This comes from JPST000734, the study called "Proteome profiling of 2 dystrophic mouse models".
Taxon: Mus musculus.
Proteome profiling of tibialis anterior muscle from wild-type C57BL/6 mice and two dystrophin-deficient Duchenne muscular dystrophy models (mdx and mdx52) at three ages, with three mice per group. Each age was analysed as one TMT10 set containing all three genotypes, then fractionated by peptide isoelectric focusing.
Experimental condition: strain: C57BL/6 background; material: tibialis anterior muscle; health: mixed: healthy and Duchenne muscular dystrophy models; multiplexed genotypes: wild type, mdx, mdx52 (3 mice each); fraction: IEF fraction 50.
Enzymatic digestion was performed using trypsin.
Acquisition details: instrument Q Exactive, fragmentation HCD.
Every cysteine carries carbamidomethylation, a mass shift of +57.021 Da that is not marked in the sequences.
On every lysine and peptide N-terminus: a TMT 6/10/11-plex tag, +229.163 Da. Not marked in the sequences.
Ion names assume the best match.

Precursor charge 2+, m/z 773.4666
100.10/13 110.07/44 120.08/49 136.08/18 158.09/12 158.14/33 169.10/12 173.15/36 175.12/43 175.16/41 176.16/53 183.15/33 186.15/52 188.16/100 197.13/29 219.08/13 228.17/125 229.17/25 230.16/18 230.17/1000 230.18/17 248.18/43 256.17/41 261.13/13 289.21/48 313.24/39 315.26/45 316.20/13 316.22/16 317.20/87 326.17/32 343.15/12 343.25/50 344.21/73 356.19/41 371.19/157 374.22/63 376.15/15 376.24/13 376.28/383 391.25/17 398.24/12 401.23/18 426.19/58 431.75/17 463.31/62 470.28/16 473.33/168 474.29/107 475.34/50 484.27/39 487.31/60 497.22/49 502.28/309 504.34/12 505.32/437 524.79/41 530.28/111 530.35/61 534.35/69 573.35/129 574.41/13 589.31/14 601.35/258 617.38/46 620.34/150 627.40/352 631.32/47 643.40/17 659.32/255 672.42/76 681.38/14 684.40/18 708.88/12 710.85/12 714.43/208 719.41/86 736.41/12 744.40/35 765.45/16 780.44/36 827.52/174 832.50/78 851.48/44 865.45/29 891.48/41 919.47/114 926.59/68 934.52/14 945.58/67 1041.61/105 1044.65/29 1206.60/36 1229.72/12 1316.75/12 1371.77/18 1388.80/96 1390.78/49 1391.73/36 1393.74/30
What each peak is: 230.17 -> whole tag | 289.21 -> a1 | 317.20 -> b1 | 374.22 -> b2 | 376.28 -> y1 | 398.24 -> internal GQVL | 474.29 -> a3 | 484.27 -> b3-H2O | 487.31 -> y2-H2O | 502.28 -> b3 | 505.32 -> y2 | 573.35 -> a4 | 601.35 -> b4 | 620.34 -> y3 | 714.43 -> b5 | 719.41 -> y4 | 827.52 -> b6 | 832.50 -> y5 | 926.59 -> b7 | 945.58 -> y6 | 1041.61 -> b8 | 1044.65 -> y7 | 1229.72 -> y9
Proposed sequence: SGQVLLVDEK
ID confidence: 99%
Elemental formula: C63[13C]8H122N14[15N]2O21
Calculated mass: 1544.9180 Da
Error: +0.4 ppm
Share of listed intensity explained: 52%
Neutral mass: 1544.919 Da
Termini: one end was not made by the enzyme
Order taken from the database: none